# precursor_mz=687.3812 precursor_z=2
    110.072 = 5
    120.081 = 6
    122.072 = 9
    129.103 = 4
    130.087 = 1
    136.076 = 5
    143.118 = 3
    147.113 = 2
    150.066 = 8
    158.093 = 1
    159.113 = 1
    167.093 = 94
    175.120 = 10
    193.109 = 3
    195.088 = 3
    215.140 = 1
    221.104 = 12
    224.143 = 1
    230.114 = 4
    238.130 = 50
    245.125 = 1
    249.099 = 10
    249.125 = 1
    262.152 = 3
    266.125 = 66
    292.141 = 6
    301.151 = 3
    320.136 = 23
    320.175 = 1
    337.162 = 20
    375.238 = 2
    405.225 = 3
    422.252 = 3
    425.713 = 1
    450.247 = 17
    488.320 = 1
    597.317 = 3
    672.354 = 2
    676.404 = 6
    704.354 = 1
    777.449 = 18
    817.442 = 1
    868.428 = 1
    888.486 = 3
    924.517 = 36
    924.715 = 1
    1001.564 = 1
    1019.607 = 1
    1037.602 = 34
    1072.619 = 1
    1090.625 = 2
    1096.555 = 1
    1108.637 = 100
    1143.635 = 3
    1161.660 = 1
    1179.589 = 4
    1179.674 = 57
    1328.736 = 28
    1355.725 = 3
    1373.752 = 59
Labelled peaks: 110.072 -> imm H, 120.081 -> imm F, 158.093 -> y1-NH3, 167.093 -> a1, 175.120 -> y1, 215.140 -> internal TL, 238.130 -> a2, 245.125 -> y2-NH3, 249.125 -> internal FT, 262.152 -> y2, 266.125 -> b2, 337.162 -> b3, 375.238 -> y3, 422.252 -> a4, 450.247 -> b4, 488.320 -> y4, 597.317 -> b5, 676.404 -> y6, 777.449 -> y7, 868.428 -> b8-H2O, 924.517 -> y8, 1037.602 -> y9, 1090.625 -> y10-H2O, 1108.637 -> y10, 1161.660 -> y11-H2O, 1179.674 -> y11, 1373.752 -> p
Peptide: H(cam)AALFTSTLLSR - weak; (cam)-HAALFTSTLLSR - very weak
Localization is not certain.
From protein: Thiamine thiazole synthase (thi4, U6EAH4) | Position in protein: 148-159 | Taxon: Verticillium dahliae | Observed mass: 1372.748 Da

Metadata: The sample originates from Verticillium dahliae JR2. Protein cleavage by trypsin. Instrument of acquisition: Q Exactive HF. Processing: isotope clusters collapsed and converted to charge 1; other peaks left as measured.